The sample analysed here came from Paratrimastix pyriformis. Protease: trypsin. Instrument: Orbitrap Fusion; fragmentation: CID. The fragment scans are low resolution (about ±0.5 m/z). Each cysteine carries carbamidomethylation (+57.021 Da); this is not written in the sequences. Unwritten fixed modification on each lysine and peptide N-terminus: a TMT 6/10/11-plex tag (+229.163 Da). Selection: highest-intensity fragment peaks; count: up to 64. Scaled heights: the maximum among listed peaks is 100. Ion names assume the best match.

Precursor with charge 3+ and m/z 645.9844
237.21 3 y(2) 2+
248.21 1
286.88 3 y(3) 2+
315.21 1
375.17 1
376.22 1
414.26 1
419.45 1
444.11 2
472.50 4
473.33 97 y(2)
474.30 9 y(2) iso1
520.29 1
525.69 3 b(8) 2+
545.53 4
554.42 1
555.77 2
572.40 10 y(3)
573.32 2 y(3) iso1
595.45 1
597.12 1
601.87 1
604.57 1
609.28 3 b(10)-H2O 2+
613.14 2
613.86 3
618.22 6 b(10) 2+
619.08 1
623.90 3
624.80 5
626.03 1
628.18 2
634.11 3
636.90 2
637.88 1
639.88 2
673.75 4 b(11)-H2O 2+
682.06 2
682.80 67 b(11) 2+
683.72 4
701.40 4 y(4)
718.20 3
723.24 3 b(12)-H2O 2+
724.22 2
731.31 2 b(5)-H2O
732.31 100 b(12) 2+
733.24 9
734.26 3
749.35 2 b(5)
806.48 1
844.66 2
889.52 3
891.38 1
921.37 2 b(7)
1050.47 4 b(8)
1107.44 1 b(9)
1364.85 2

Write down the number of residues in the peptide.
Residue count: 14.

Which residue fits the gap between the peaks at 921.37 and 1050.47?
With a residue mass of 129.04, glutamate (E) matches the gap of 129.10.

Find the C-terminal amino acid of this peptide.
Residue: lysine (K).

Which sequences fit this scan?
  ADEGM[Oxidation]GDEGQEVPK (prob. 99%)

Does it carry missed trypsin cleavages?
Zero.